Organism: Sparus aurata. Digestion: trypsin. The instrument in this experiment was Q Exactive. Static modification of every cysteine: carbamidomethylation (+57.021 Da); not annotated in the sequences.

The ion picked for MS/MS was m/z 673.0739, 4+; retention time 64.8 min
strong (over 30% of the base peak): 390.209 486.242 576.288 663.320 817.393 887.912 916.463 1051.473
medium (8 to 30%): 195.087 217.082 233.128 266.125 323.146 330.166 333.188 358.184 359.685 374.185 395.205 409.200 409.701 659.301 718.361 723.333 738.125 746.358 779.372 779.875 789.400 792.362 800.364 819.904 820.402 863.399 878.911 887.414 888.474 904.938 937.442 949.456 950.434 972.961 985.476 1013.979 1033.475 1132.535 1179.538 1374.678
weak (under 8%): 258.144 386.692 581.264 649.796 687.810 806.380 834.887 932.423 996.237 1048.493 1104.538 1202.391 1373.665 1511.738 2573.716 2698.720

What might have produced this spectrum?
1. NSRQPYAVSELAGHQTSAESWGTGR: 99%

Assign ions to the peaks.
ion	m/z
int. GH	195.09
int. SE	217.08
int. AVS	258.14
int. HQ	266.13
int. GHQ	323.15
int. SEL	330.17
y3	333.19
b3	358.18
y4	390.21
b7++	409.20
b7++ 13C	409.70
b4	486.24
y5	576.29
y11-H2O++	581.26
y12-H2O++	649.80
y6	663.32
a6	718.36
b6	746.36
y15++	779.37
y15++ 13C	779.88
a7	789.40
y7	792.36
b7-NH3	800.36
b7	817.39
b15++	819.90
b15++ 13C	820.40
y16-H2O++	834.89
y8	863.40
y17++	887.41
y17++ 13C	887.91
b17-H2O++	904.94
b8	916.46
y9-H2O	932.42
b18++	949.46
y9	950.43
b9-H2O	985.48
b19++	1013.98
y10-H2O	1033.48
b20-H2O++	1048.49
y10	1051.47
a10	1104.54
b10	1132.54
y11	1179.54
b13	1373.67

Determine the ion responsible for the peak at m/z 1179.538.
The identity of the m/z 1179.538 peak is y11: the last 11 residues (QTSAESWGTGR), charge 1+.

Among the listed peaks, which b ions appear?
b3, b4, b6, b7, b8, b10, b13, b15, b18 and b19.

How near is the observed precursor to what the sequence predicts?
Referenced to the computed m/z of 673.0733, the error is +0.9 ppm.